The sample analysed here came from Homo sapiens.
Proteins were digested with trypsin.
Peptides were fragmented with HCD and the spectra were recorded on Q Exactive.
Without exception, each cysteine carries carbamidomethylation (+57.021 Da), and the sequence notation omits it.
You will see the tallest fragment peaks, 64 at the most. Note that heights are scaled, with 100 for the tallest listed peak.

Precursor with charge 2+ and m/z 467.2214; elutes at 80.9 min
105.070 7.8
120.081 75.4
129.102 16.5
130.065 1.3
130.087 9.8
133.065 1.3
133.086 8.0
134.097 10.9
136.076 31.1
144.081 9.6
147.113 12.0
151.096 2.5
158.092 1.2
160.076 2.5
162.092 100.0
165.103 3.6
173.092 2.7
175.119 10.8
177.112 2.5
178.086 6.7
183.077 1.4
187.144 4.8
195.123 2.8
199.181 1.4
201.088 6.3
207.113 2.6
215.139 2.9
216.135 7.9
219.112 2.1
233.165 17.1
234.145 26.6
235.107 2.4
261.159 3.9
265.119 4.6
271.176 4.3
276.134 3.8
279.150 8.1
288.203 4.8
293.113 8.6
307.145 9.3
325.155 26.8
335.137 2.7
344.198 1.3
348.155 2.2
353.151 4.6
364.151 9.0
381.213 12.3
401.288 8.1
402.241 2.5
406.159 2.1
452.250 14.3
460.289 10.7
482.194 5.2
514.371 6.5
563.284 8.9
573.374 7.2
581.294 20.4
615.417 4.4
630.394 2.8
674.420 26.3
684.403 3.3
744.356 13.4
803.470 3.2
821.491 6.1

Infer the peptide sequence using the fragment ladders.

With a charge of 2+, the precursor at m/z 467.2214 amounts to 932.428 Da as a neutral molecule.

From the C-terminus, the y series, with water plus one proton (19.018) as its origin:
y1 147.113: +128.095 = K
y2 234.145: +87.032 = S
y3 381.213: +147.068 = F
y4 452.250: +71.037 = A
y5 581.294: +129.044 = E
y6 744.356: +163.062 = Y
The last y ion falls 189.08 short of MH+, which corresponds to F with the terminal +42.01

b series, read from the N-terminus, starting from a proton (1.007):
b? 353.151: +352.144 = unidentified residues
b? 482.194: +129.043 = E

We match the spectrum to [Acetyl]-FYEAFSK, calculated mass 932.428 Da.

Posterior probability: 0.85
Identified fragments: imm(F) at 120.081; y1-H2O at 129.102; y1-NH3 at 130.087; imm(Y) at 136.076; y1 at 147.113; a1 at 162.092; internal EA-CO at 173.092; internal EA-H2O at 183.077; internal EA at 201.088; internal FS-CO at 207.113; y2-H2O at 216.135; internal AF at 219.112; y2 at 234.145; internal FS at 235.107; internal YE-CO at 265.119; internal YE at 293.113; a2 at 325.155; b2-H2O at 335.137; internal EAF at 348.155; b2 at 353.151; internal YEA at 364.151; y3 at 381.213; y4 at 452.250; b3 at 482.194; y5-H2O at 563.284; y5 at 581.294; y6 at 744.356